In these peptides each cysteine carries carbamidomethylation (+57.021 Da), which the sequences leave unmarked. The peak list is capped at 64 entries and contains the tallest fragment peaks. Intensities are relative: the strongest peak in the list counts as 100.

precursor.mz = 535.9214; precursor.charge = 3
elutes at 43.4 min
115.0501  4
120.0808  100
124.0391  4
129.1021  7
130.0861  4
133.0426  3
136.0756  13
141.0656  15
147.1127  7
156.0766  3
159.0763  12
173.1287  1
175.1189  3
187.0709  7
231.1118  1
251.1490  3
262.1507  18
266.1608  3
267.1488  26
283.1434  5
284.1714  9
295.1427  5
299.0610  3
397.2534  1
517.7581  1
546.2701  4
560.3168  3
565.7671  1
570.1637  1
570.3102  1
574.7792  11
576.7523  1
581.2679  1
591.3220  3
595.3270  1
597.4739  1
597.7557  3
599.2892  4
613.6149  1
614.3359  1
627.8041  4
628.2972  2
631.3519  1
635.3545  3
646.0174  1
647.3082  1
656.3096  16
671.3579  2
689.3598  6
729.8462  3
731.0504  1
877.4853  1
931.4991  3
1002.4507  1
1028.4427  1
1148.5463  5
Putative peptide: FFYGCK(gg)EYLHK [almost certain]
Calculated mass: 1604.7446 Da; Error: -1.4 ppm; Intensity explained: 68%; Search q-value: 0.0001; Source protein: WD repeat-containing protein 7 (Wdr7, Q920I9); Position in protein: 332-342
Fragment matches:
120.0808  imm. F
267.1488  a2
656.3096  y9++
136.0756  imm. Y
574.7792  y8++
284.1714  y2
147.1127  y1
129.1021  y1-H2O
689.3598  y5
1148.5463  y8
295.1427  b2
546.2701  y7++
130.0861  y1-NH3
560.3168  y4
931.4991  y6
266.1608  y2-H2O
133.0426  imm. C(cam)
729.8462  y10++
251.1490  internal LH
671.3579  y5-H2O
397.2534  y3
647.3082  y9-H2O++
565.7671  y8-H2O++

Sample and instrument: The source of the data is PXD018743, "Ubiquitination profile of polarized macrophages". Biological source: Mus musculus. The sample: material: macrophages; treatment: lipopolysaccharide; extract: K-ε-GG ubiquitin remnant peptide enrichment. The sample was digested using trypsin. The measurements used Q Exactive as the mass spectrometer and HCD for fragmentation.